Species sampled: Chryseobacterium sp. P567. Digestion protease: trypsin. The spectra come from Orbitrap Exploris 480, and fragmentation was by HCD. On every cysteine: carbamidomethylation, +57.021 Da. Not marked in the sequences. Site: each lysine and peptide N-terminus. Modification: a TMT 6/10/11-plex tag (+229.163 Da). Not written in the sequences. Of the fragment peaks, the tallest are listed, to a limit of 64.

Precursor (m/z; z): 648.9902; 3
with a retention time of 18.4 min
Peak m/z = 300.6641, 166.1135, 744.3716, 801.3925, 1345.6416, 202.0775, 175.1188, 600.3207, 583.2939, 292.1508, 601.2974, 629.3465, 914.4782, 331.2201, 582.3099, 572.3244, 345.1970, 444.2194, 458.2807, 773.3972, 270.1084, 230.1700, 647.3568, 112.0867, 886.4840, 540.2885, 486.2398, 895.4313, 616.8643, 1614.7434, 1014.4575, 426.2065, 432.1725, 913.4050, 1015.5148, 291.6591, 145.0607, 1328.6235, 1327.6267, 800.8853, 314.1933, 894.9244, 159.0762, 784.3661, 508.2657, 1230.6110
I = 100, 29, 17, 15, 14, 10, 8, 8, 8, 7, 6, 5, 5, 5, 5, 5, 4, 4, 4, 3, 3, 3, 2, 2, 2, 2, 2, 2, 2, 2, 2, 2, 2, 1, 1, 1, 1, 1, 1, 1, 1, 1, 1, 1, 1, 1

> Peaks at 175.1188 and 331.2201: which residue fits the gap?
Here the gap is 156.1013, a match for arginine (R) with its residue mass of 156.1011.

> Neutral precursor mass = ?
1943.949 Da = 3 × (m/z − 1.00728).

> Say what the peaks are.
175.1188 y1+ +R, 331.2201 y2+ +R, 166.1135 y2++, 600.3207 y5+ +PGD, 300.6641 y5++, 601.2974 y12++, 800.8853 y16++, 345.1970 b1+ +D, 458.2807 b2+ +L, 572.3244 b3+ +N, 629.3465 b4+ +G, 744.3716 b5+ +N[Deamidated], 801.3925 b6+ +G, 914.4782 b7+ +I, 1230.6110 b11+, 1345.6416 b12+ +D, 1614.7434 b15+ +PGD, 314.1933 y2-NH3+, 486.2398 y4-NH3+, 582.3099 y5-H2O+, 583.2939 y5-NH3+, 291.6591 y5-H2O++, 292.1508 y5-NH3++, 913.4050 y9-NH3+, 1014.4575 y10-NH3+, 784.3661 b6-NH3+, 1327.6267 b12-H2O+, 1328.6235 b12-NH3+, 773.3972 a6+, 886.4840 a7+, 145.0607 internal-GS, 159.0762 internal-TG, 270.1084 internal-DPG, 426.2065 internal-PGDR, 112.0867 immonium R-NH3, 230.1700 cleaved tag

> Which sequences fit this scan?
DLNGN[Deamidated]GITGSADPGDRR - very strong

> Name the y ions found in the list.
y1, y2, y5, y12 and y16.